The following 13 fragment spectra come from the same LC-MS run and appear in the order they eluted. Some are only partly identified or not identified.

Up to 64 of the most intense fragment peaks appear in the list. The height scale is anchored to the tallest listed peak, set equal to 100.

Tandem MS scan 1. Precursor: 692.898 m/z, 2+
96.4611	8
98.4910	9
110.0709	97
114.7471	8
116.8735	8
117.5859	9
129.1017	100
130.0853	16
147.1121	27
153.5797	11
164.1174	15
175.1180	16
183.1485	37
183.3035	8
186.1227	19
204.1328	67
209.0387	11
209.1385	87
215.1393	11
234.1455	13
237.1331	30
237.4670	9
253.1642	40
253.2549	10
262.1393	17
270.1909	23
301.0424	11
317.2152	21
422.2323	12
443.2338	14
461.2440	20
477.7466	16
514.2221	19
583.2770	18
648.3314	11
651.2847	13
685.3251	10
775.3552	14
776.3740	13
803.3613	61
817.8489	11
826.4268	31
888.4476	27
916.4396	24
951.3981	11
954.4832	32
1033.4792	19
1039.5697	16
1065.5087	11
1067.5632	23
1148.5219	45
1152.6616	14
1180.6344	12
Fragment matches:
y(1): 147.1121
y(2): 204.1328
y(3): 317.2152
b(2): 270.1909
b(8): 826.4268
b(9): 954.4832
b(9)²⁺: 477.7466
b(10): 1067.5632
b(11): 1180.6344
y(1)-H2O: 129.1017
y(1)-NH3: 130.0853
y(2)-H2O: 186.1227
y(8)-H2O²⁺: 422.2323
b(2)-NH3: 253.1642
a(10): 1039.5697
a(11): 1152.6616
ID: IRPGVTSDQLIGK at M+1 99%
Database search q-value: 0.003

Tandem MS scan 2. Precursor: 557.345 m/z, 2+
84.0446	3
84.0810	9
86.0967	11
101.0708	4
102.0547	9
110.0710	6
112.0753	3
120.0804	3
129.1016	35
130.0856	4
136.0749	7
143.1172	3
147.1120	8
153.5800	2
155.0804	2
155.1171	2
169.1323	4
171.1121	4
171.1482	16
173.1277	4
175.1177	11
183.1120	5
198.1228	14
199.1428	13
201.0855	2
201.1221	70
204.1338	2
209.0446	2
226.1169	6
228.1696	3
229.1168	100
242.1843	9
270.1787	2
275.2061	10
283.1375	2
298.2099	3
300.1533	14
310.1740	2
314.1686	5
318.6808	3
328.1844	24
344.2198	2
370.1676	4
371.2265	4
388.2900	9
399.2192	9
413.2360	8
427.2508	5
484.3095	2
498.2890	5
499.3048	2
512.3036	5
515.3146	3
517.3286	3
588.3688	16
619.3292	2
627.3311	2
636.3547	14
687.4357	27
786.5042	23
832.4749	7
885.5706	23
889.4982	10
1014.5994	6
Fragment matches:
y(1): 147.1120
y(2): 275.2061
y(3): 388.2900
y(4): 517.3286
y(5): 588.3688
y(6): 687.4357
y(6)²⁺: 344.2198
y(7): 786.5042
y(8): 885.5706
b(2): 229.1168
b(3): 328.1844
b(4): 427.2508
y(1)-H2O: 129.1016
y(1)-NH3: 130.0856
b(3)-H2O: 310.1740
a(2): 201.1221
internal VA-CO: 143.1172
internal VA: 171.1121
internal VV-CO: 171.1482
internal VV: 199.1428
internal AE: 201.0855
internal LK: 242.1843
internal VVA: 270.1787
internal VVV: 298.2099
internal VAE: 300.1533
internal AEL: 314.1686
internal ELK: 371.2265
internal VVAE: 399.2192
internal VAEL: 413.2360
imm E-H2O: 84.0446
imm K-NH3: 84.0810
imm L/I: 86.0967
imm E: 102.0547
ID: VEVVVAELKK 99%
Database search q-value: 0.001

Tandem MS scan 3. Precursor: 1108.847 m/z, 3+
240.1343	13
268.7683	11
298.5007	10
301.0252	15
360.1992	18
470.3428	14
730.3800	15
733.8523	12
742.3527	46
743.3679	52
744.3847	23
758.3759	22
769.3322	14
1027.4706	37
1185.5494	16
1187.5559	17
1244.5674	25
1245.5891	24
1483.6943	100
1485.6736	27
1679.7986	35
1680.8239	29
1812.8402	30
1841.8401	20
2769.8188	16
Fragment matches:
y(4): 360.1992
y(8): 743.3679
y(12): 1187.5559
y(13): 1244.5674
y(16): 1483.6943
y(16)²⁺: 742.3527
y(18): 1679.7986
b(8): 758.3759
b(11): 1027.4706
b(13): 1185.5494
y(16)-NH3²⁺: 733.8523
a(8): 730.3800
internal PAA: 240.1343
ID: AIRSEGGSPGDTGPTC[Carbamidomethyl]TPVPAAGGNC[Carbamidomethyl]LGPTQGGAR at M+1 90%
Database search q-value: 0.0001

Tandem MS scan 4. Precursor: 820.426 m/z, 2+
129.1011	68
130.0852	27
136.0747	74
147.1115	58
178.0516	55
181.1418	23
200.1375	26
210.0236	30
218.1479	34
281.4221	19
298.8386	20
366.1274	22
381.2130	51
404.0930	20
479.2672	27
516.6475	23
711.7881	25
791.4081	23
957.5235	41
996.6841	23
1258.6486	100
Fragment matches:
y(1): 147.1115
y(2): 218.1479
y(3): 381.2130
b(8): 957.5235
b(8)²⁺: 479.2672
b(11): 1258.6486
y(1)-H2O: 129.1011
y(1)-NH3: 130.0852
y(2)-H2O: 200.1375
internal SDY: 366.1274
imm Y: 136.0747
ID: LRELSC[Carbamidomethyl]VVVSDYAK at M+1 90%
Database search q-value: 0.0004

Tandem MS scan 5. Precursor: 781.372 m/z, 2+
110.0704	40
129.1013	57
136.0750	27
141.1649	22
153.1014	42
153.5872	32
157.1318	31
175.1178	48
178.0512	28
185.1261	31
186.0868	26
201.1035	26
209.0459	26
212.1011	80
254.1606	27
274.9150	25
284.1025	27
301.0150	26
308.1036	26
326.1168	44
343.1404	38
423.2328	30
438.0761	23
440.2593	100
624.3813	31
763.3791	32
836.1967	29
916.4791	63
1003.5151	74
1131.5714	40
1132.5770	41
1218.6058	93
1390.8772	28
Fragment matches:
y(4): 440.2593
y(6): 624.3813
y(8): 916.4791
y(9): 1003.5151
y(10): 1131.5714
y(11): 1218.6058
b(2): 212.1011
b(3): 343.1404
y(4)-NH3: 423.2328
b(3)-NH3: 326.1168
internal AL-CO: 157.1318
internal AL: 185.1261
internal PR: 254.1606
imm Y: 136.0750
y(10)+i: 1132.5770
ID: NPMSQSYEALPRPA at M+1 99%
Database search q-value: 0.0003

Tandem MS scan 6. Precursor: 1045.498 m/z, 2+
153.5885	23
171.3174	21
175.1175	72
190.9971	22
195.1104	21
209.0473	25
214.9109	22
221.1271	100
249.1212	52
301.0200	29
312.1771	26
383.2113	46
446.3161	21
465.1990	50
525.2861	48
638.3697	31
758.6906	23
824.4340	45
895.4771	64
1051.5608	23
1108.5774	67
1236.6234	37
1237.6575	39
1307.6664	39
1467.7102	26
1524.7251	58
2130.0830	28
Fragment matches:
y(1): 175.1175
y(2): 312.1771
y(3): 383.2113
y(5): 525.2861
y(6): 638.3697
y(8): 824.4340
y(9): 895.4771
y(11): 1051.5608
y(12): 1108.5774
y(13): 1236.6234
y(14): 1307.6664
y(15): 1467.7102
y(16): 1524.7251
b(2): 249.1212
b(4): 465.1990
a(2): 221.1271
ID: TFTDVGC[Carbamidomethyl]AQGGVAGEIAAAHR at M+2 99%
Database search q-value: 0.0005

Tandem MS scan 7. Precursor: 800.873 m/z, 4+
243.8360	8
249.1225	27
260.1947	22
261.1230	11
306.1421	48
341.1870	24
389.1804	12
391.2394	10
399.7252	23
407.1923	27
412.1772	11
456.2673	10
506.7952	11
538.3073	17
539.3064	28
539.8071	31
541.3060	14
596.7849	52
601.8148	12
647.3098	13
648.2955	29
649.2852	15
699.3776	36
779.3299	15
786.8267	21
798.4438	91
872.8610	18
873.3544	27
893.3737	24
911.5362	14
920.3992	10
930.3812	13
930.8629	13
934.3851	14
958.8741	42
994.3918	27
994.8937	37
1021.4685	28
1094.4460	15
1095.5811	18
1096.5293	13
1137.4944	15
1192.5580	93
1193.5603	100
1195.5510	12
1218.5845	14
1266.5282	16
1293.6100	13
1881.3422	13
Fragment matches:
y(7): 648.2955
y(8): 779.3299
y(9): 893.3737
y(10): 1021.4685
y(15)²⁺: 786.8267
y(17)²⁺: 872.8610
y(18)²⁺: 930.3812
y(19)²⁺: 958.8741
y(20)²⁺: 994.3918
y(22)²⁺: 1094.4460
b(5): 541.3060
b(7): 699.3776
b(8): 798.4438
b(8)²⁺: 399.7252
b(9): 911.5362
b(9)²⁺: 456.2673
b(10)²⁺: 506.7952
b(7)-H2O²⁺: 341.1870
y(20)²⁺+i: 994.8937
ID: RVDAVTGVITTVAGN[Deamidated]GDSGYEDKNMGGC[Carbamidomethyl]GAAR at M+1 90%

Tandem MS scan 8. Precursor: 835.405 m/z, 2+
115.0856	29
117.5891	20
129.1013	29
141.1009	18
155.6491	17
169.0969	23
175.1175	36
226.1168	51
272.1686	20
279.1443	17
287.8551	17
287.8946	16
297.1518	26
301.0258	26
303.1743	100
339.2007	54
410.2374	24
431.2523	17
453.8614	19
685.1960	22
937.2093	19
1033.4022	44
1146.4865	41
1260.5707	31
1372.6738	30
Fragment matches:
y(1): 175.1175
y(2): 303.1743
y(7): 1033.4022
y(8): 1146.4865
y(10): 1372.6738
b(2): 169.0969
b(3): 297.1518
b(4): 410.2374
b(3)-H2O: 279.1443
a(2): 141.1009
internal PQ: 226.1168
internal PQL: 339.2007
ID: APQLLIC[Carbamidomethyl]YEYDQR at M+1 99%
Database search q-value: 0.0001

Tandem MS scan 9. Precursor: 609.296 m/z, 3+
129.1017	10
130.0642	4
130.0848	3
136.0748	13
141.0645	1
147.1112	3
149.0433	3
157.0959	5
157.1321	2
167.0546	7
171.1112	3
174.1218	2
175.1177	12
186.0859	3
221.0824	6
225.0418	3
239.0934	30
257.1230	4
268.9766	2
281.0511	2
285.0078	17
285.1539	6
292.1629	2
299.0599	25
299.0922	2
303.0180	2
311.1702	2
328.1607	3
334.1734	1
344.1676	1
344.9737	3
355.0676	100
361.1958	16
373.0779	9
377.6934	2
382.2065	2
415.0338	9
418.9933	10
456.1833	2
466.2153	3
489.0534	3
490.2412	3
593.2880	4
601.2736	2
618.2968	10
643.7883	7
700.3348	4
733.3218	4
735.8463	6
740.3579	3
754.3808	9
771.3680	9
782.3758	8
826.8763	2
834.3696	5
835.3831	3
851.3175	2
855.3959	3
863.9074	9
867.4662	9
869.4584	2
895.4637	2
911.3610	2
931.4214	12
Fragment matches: none made
ID: none found

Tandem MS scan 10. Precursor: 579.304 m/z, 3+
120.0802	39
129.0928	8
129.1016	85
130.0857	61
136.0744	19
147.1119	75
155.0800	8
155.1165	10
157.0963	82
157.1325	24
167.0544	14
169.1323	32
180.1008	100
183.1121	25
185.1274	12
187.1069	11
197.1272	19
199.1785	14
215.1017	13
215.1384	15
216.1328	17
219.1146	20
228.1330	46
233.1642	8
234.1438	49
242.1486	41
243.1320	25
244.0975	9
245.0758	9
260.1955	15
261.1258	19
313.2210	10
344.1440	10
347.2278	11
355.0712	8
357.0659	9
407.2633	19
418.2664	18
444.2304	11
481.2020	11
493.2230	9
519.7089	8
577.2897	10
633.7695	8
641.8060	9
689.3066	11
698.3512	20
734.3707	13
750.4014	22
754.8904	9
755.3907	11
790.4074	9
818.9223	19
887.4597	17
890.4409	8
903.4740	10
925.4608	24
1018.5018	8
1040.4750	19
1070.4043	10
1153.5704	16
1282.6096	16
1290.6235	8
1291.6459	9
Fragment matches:
y(1): 147.1119
y(2): 234.1438
y(3): 347.2278
y(4): 418.2664
y(9): 925.4608
y(10): 1040.4750
y(11): 1153.5704
y(11)²⁺: 577.2897
y(12): 1282.6096
y(12)²⁺: 641.8060
y(13)²⁺: 698.3512
y(14)²⁺: 754.8904
y(15)²⁺: 790.4074
y(16)²⁺: 818.9223
b(2): 157.0963
b(3): 228.1330
y(1)-NH3: 130.0857
y(2)-H2O: 216.1328
a(2): 129.1016
internal GP: 155.0800
internal AL-CO: 157.1325
internal AL: 185.1274
internal LE-CO: 215.1384
internal GAL: 242.1486
internal LE: 243.1320
y(14)²⁺+i: 755.3907
ID: VGALLELDGPTTEALSK plus a sodium ion in place of a proton (+21.982 Da), site not determined 90%

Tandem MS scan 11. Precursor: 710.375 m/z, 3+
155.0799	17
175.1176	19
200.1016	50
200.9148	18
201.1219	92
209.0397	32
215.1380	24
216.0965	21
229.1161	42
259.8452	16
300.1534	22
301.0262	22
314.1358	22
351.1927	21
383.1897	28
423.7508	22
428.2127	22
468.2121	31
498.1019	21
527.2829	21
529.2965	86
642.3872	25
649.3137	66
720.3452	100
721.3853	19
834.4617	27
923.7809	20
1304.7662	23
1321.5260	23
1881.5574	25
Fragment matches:
y(7): 649.3137
y(8): 720.3452
b(2): 229.1161
b(3): 300.1534
b(4): 428.2127
b(5): 527.2829
a(2): 201.1219
internal GTG: 216.0965
internal PTD: 314.1358
ID: DIAQVAPTDATVLIAGETGTGK at M+1 90%
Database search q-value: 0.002

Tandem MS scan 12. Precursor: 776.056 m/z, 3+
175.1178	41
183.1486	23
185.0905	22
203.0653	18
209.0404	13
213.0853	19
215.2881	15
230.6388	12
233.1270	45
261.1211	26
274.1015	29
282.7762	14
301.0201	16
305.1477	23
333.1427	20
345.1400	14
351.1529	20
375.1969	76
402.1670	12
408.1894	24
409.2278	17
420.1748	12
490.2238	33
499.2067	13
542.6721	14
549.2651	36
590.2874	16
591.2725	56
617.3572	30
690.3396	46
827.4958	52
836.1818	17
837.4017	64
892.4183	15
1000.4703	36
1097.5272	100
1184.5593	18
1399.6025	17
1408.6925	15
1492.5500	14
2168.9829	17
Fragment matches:
y(1): 175.1178
y(5): 617.3572
y(7): 827.4958
b(2): 203.0653
b(3): 274.1015
b(4): 345.1400
b(13): 1399.6025
ID: SDAAYGEYKDIADVPITLIDR at M+1 90%
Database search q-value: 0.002

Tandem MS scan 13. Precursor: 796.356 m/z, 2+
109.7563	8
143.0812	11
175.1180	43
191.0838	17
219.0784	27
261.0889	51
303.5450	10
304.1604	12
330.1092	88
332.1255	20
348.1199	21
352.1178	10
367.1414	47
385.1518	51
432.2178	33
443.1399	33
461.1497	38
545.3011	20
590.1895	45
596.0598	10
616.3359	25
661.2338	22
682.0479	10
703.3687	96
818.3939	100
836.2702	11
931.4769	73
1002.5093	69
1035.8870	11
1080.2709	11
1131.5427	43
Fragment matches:
y(1): 175.1180
y(2): 304.1604
y(3): 432.2178
y(4): 545.3011
y(5): 616.3359
y(6): 703.3687
y(7): 818.3939
y(8): 931.4769
y(9): 1002.5093
y(10): 1131.5427
b(3): 330.1092
b(4): 461.1497
b(5): 590.1895
b(6): 661.2338
b(4)-H2O: 443.1399
internal SM-CO: 191.0838
internal SM: 219.0784
internal ME: 261.0889
internal MEA: 332.1255
internal SME: 348.1199
ID: C[Pyro-carbamidomethyl]VSMEALDSALQER 70%; else other 30%

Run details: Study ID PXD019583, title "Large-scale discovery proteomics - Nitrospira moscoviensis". Organism of origin: Nitrospira moscoviensis. Recorded for this sample: run type: fraction series; strain: M-1; genome: NZ_CP011801.1; material: cells; medium: NOB mineral salts medium with nitrite; setting: membrane bioreactor, steady state; extract: soluble protein fraction, high pH reversed-phase fractionated; fraction: high pH fraction 4. The protein sample was treated with trypsin for digestion. Instrument of acquisition: Q Exactive.